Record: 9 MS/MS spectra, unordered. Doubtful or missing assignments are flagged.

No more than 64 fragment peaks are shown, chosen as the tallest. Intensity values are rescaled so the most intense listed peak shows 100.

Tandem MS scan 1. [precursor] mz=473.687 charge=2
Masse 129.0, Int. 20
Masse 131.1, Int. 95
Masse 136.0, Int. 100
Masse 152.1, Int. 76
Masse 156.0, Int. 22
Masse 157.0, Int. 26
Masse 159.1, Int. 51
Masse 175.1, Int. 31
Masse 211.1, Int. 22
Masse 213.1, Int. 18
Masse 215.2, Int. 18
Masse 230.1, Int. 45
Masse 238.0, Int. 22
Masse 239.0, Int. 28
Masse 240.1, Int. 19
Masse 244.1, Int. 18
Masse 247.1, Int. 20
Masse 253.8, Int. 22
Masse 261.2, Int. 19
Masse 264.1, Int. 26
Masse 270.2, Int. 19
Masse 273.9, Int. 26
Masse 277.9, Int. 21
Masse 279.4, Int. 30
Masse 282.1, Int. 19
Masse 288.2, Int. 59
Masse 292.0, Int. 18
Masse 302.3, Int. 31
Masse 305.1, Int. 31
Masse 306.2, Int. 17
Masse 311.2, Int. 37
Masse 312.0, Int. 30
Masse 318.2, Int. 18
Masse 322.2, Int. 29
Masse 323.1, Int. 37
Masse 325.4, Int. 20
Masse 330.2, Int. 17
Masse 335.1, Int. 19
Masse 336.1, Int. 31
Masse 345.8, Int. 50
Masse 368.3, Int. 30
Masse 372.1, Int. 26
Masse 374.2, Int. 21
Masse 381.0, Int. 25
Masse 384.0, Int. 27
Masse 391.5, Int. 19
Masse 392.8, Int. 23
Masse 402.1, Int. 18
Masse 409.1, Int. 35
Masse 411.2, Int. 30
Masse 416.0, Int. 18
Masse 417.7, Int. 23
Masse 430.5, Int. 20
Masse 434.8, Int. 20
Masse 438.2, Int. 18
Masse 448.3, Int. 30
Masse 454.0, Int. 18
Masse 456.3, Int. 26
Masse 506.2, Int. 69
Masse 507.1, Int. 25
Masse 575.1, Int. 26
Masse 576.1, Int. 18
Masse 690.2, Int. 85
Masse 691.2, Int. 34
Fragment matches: 175.1 y1, 322.2 y2, 409.1 y3, 506.2 y4, 253.8 y4++, 159.1 b2, 273.9 b3, 157.0 y1-H2O, 288.2 y5-H3PO4++, 690.2 y6-H3PO4, 345.8 y6-H3PO4++, 131.1 a2, 507.1 y4 isotope, 691.2 y6-H3PO4 isotope
Ranking: {"SADS(ph)PSFR": "almost certain"}
Species: Mus musculus

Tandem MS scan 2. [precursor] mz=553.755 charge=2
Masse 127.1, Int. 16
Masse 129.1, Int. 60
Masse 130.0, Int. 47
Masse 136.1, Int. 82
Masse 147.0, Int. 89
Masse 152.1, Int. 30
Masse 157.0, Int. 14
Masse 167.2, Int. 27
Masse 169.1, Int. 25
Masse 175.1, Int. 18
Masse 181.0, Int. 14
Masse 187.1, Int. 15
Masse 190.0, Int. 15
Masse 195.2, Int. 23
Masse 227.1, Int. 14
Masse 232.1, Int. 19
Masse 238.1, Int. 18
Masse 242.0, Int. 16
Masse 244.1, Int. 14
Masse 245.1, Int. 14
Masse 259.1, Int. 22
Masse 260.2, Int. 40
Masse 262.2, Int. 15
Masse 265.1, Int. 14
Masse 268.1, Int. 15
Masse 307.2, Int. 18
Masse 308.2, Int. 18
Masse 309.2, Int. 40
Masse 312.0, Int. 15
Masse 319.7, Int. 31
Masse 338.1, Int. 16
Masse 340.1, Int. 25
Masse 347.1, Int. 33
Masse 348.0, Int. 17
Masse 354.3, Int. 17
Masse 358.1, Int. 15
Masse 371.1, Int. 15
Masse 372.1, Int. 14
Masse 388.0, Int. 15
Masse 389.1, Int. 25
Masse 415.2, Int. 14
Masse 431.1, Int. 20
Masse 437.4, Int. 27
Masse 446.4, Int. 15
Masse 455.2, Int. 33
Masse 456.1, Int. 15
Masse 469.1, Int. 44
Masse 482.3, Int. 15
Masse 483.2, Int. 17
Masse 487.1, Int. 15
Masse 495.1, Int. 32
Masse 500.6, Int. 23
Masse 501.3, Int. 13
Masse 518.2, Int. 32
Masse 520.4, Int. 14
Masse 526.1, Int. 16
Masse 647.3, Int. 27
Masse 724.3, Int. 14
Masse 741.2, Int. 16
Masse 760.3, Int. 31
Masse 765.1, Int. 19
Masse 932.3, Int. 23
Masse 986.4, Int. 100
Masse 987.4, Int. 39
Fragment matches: nothing assigned
Ranking: no peptide assigned

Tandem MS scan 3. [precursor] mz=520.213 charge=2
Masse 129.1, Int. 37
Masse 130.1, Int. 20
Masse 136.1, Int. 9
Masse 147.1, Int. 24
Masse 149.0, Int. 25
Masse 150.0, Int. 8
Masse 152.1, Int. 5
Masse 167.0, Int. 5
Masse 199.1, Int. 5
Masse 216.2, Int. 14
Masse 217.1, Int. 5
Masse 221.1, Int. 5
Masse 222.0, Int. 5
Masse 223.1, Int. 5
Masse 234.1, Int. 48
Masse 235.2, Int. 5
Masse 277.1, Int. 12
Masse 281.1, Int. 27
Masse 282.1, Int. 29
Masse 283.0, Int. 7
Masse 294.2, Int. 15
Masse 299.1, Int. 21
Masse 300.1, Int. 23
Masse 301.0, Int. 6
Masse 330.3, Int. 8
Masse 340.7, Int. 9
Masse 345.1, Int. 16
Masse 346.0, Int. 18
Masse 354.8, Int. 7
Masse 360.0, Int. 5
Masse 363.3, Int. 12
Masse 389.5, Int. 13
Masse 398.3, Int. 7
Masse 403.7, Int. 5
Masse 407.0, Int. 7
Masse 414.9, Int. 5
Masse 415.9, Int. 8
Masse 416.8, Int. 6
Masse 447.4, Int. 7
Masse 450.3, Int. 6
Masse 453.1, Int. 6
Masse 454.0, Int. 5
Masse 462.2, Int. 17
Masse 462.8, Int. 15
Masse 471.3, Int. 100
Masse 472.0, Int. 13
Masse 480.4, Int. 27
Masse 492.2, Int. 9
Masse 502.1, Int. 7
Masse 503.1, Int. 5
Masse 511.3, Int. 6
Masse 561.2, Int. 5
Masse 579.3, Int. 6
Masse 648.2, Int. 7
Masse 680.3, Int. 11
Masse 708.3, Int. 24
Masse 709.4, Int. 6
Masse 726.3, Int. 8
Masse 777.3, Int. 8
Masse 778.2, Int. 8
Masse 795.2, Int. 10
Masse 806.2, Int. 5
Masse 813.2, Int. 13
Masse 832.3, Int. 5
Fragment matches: 147.1 y1, 234.1 y2, 450.3 y4, 294.2 b2, 806.2 b6, 129.1 y1-H2O, 216.2 y2-H2O, 345.1 y3-H2O, 561.2 y5-H2O, 648.2 y6-H3PO4, 277.1 b2-NH3, 492.2 b4-H3PO4, 708.3 b6-H3PO4, 795.2 b7-H3PO4, 363.3 y3 or b3-H3PO4, 471.3 precursor-H3PO4++, 709.4 b6-H3PO4 isotope
Ranking: {"HRS(ph)ESESK": "highly likely"}
Species: Mus musculus

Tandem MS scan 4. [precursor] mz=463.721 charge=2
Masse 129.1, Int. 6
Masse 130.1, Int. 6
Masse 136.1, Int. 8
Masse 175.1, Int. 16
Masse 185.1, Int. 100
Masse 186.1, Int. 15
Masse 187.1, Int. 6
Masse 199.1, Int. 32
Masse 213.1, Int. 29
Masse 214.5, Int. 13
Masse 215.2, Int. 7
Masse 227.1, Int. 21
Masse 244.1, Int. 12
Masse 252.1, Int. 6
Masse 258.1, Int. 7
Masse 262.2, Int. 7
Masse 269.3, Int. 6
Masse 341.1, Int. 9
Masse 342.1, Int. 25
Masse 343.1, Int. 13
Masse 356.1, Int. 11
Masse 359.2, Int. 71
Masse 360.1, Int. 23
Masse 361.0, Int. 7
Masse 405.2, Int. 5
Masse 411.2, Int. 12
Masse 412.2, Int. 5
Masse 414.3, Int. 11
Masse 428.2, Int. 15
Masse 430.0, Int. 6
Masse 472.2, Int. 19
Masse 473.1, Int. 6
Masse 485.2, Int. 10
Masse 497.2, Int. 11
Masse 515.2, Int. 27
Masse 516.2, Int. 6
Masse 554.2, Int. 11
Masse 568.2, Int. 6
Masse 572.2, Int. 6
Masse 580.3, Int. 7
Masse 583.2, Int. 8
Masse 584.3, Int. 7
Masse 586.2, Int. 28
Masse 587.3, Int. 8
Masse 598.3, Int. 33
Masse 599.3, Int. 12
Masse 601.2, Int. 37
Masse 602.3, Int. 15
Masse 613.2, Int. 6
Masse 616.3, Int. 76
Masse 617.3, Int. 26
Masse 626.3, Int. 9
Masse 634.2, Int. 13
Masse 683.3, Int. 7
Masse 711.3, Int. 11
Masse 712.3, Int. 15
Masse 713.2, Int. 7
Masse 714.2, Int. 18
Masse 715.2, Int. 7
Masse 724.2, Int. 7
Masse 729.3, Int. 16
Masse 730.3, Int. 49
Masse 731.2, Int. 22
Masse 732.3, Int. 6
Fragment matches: 175.1 y1, 262.2 y2, 359.2 y3, 613.2 y5, 714.2 y6, 414.3 y7++, 213.1 b2, 568.2 b5, 244.1 y2-H2O, 342.1 y3-NH3, 428.2 y4-H3PO4, 515.2 y5-H3PO4, 258.1 y5-H3PO4++, 616.3 y6-H3PO4, 729.3 y7-H3PO4, 185.1 a2, 360.1 y3 isotope, 516.2 y5-H3PO4 isotope, 617.3 y6-H3PO4 isotope, 715.2 y6 isotope
Ranking: {"VLTSS(ph)PSR": "highly likely", "VLTS(ph)SPSR": "less likely"}
The fragments leave the site open.
Species: Mus musculus

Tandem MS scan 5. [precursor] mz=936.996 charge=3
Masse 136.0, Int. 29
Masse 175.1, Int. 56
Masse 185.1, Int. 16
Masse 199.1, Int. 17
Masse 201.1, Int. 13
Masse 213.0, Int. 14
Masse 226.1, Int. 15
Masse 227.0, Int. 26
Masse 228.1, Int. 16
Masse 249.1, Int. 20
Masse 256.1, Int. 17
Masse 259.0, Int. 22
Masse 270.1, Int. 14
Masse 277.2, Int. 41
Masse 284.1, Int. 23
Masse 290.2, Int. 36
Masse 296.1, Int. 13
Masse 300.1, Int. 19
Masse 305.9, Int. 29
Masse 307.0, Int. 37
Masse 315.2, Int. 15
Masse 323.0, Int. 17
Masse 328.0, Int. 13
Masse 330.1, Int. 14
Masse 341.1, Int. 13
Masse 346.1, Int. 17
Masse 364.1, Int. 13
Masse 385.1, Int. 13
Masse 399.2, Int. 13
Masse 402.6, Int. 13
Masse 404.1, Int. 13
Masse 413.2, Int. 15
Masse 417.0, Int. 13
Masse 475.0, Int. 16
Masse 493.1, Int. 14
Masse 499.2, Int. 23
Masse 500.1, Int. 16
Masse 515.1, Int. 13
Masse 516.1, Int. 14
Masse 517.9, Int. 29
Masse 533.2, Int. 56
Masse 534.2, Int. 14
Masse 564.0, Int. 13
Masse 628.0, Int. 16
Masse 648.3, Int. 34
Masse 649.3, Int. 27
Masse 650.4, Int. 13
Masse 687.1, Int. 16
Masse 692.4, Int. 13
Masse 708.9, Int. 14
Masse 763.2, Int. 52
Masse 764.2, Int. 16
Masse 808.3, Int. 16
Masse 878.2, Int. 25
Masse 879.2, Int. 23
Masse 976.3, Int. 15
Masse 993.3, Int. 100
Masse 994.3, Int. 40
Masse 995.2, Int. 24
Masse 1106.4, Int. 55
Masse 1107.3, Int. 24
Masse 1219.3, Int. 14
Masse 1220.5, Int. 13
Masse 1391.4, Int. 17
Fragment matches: 175.1 y1, 290.2 y2, 533.2 y4, 648.3 y5, 763.2 y6, 878.2 y7, 993.3 y8, 1106.4 y9, 1391.4 y12, 277.2 b2, 364.1 b3, 493.1 b4, 976.3 y8-NH3, 259.0 b2-H2O, 346.1 b3-H2O, 475.0 b4-H2O, 249.1 a2, 534.2 y4 isotope, 764.2 y6 isotope, 994.3 y8 isotope, 1107.3 y9 isotope
Ranking: {"M(ox)ESEAGADDS(ph)AEEGDLLDDDDNEDR": "almost certain"}
Species: Mus musculus

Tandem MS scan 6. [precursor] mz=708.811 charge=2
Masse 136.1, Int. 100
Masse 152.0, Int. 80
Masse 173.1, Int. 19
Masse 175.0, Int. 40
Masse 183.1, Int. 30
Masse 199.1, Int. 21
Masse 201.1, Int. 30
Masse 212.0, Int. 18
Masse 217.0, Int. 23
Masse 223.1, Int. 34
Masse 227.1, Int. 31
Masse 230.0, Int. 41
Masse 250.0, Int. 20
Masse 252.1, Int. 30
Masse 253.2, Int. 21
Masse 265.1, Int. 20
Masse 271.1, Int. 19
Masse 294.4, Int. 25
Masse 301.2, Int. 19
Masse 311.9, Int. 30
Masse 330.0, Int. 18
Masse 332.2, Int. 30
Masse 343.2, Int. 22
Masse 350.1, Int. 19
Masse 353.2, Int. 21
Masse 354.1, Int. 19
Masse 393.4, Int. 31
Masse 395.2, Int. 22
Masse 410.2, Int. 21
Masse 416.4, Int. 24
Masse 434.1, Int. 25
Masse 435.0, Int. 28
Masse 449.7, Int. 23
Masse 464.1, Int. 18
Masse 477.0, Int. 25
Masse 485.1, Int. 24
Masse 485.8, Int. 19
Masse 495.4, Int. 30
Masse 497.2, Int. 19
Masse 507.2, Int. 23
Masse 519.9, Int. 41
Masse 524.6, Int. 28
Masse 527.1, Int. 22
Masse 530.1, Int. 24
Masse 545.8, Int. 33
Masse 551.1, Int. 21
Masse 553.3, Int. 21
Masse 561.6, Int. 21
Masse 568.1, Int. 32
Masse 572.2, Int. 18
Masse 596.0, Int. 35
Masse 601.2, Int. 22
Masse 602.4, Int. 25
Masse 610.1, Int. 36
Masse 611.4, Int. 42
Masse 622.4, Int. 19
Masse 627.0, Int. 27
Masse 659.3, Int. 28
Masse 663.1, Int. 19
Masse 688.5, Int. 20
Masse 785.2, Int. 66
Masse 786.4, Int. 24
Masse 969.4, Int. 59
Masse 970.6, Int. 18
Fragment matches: 175.0 y1, 530.1 y4, 601.2 y5, 688.5 y6, 785.2 y7, 393.4 y7++, 969.4 y9, 485.1 y9++, 519.9 y10-H3PO4++, 183.1 b2-H3PO4, 350.1 b3-H3PO4, 527.1 b4-H2O, 970.6 y9 isotope
Ranking: {"S(ph)IS(ph)PSPSAILER": "highly likely"}
Species: Mus musculus

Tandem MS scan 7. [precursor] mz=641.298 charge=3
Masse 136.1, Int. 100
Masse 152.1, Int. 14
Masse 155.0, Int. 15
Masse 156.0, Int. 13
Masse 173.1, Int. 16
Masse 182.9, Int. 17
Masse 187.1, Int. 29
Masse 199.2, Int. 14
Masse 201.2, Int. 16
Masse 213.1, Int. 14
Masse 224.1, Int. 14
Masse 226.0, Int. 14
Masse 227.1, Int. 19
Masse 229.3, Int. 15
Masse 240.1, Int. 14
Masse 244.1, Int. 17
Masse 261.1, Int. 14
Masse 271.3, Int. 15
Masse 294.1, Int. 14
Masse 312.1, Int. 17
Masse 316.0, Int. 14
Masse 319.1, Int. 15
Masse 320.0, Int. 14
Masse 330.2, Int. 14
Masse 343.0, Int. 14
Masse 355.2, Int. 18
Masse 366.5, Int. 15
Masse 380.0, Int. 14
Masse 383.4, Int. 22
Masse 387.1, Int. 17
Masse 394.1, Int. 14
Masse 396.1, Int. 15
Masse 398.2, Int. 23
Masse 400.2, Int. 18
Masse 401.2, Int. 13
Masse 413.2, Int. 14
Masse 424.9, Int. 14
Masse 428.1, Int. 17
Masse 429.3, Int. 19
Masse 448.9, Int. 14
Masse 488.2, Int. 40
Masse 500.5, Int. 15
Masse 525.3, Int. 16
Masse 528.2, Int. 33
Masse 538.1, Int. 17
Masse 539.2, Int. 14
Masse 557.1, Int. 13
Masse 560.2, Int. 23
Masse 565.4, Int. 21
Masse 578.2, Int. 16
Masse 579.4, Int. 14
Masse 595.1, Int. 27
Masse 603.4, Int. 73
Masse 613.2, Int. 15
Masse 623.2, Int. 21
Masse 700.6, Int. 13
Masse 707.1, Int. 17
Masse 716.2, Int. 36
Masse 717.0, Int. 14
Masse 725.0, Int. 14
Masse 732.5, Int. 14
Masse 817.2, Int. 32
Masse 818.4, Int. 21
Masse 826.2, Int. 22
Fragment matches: nothing assigned
Ranking: no reliable match

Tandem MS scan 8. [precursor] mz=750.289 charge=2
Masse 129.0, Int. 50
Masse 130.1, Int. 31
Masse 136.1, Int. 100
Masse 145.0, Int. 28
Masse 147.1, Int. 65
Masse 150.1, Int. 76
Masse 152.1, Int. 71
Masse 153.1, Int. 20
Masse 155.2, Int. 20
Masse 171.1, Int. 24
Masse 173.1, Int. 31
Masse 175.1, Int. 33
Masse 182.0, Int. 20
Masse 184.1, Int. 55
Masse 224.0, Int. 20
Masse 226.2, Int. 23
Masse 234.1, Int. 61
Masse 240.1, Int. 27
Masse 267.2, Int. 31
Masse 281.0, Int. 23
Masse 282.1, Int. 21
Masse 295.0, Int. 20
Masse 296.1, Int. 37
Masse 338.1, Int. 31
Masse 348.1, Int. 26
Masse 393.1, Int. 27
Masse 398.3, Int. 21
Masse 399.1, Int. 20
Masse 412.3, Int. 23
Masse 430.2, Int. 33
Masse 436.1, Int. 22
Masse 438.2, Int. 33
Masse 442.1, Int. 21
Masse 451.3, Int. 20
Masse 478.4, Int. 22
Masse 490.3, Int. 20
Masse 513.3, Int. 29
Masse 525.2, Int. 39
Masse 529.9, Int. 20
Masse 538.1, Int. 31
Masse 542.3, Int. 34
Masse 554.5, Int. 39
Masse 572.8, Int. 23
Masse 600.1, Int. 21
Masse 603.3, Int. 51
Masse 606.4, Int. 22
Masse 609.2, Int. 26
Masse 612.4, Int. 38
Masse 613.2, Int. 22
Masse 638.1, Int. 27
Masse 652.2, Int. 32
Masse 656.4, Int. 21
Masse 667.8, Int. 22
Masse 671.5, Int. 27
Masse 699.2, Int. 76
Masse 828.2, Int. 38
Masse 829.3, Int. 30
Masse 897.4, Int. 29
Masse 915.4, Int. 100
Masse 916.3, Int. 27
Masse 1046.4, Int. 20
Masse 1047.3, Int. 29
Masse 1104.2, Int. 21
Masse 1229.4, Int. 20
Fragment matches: 147.1 y1, 234.1 y2, 438.2 y4, 525.2 y5, 612.4 y6, 699.2 y7, 828.2 y8, 915.4 y9, 1046.4 y10, 173.1 b2, 129.0 y1-H2O, 897.4 y9-H2O, 155.2 b2-H2O, 436.1 b5-H2O, 145.0 a2, 916.3 y9 isotope
Ranking: {"ATS(ph)GGMSESSSGFSK": "highly likely", "AT(ph)SGGMSESSSGFSK": "less likely"}
The fragments leave the site open.
Species: Mus musculus

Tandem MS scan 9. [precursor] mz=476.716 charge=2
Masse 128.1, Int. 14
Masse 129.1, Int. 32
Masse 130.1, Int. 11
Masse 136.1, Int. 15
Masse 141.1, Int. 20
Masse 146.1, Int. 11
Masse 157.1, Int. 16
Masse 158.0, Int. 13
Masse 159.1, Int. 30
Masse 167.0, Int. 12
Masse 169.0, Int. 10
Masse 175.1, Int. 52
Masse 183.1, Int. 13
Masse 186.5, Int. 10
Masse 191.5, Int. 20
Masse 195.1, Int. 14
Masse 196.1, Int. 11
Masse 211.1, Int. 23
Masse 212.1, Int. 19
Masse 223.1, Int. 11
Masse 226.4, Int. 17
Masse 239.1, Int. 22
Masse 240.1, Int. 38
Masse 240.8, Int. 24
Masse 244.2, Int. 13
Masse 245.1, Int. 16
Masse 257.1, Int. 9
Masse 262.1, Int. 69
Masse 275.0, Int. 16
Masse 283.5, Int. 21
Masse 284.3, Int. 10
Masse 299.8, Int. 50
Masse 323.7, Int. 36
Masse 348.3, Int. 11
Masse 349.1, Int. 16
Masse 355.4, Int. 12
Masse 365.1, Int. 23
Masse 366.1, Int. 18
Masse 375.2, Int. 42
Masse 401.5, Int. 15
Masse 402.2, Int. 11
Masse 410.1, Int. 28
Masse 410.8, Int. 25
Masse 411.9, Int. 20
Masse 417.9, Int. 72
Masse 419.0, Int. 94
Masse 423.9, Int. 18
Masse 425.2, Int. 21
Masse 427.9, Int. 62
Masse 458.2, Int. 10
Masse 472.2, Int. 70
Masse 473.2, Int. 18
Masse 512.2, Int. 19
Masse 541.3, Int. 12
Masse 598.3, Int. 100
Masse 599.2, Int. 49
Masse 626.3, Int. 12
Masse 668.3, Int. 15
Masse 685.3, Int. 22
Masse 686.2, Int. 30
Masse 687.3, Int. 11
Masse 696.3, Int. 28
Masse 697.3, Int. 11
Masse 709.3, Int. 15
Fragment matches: 175.1 y1, 262.1 y2, 375.2 y3, 472.2 y4, 696.3 y6, 257.1 b2, 157.1 y1-H2O, 245.1 y2-NH3, 541.3 y5-H3PO4, 598.3 y6-H3PO4, 299.8 y6-H3PO4++, 239.1 b2-H2O, 240.1 b2-NH3, 427.9 precursor-H3PO4++, 473.2 y4 isotope, 599.2 y6-H3PO4 isotope, 697.3 y6 isotope
Ranking: {"QQGS(ph)PLSR": "almost certain"}
Species: Mus musculus

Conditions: Sample source (organism): Mus musculus. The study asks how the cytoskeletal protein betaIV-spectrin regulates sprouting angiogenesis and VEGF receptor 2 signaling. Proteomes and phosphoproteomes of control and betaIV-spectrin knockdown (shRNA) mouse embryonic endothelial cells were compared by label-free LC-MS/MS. Instrument | Orbitrap Fusion Lumos. Fragment masses are of low resolution, good to about 0.5 m/z.